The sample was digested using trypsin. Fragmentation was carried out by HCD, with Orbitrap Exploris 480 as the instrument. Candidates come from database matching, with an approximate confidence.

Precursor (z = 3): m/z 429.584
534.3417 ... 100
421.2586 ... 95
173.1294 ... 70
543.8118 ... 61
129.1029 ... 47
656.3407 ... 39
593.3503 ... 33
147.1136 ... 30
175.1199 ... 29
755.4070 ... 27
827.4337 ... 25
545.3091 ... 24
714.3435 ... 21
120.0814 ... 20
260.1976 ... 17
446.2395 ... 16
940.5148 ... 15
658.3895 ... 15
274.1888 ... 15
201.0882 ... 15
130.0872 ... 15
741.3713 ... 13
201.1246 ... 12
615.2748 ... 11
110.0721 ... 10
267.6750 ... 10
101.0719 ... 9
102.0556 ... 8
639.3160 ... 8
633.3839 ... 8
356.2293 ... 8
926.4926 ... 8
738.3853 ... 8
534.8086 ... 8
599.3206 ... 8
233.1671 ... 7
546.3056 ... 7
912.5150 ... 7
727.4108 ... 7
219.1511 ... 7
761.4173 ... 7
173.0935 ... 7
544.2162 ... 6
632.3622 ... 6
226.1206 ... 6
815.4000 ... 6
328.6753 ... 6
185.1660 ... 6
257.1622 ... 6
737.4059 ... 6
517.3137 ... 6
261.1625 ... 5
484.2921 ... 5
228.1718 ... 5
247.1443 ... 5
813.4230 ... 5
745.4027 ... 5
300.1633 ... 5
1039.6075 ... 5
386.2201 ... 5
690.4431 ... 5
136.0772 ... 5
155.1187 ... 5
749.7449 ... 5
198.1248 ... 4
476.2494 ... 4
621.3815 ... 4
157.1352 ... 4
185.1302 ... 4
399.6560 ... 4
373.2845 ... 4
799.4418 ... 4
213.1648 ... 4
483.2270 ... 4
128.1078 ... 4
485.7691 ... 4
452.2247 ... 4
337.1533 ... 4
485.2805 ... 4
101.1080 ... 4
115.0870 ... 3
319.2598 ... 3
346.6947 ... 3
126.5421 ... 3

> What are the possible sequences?
TVERAEEVLLK [99%]

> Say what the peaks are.
a2 173.13, y9++ 543.81, y1-H2O 129.10, y10++ 593.35, y1 147.11, y2 260.20, y1-NH3 130.09, b2 201.12, imm E 102.06, y9-H2O++ 534.81, b7 815.40, y3 373.28, imm K 101.11
Likely interfering peptide: KVQQDGVIFVR (3+), giving y1 175.12, b2 228.17, y2 274.19, b3 356.23, y3 421.26, b4 484.29, y4 534.34, b5 599.32, b6 656.34, b7 755.41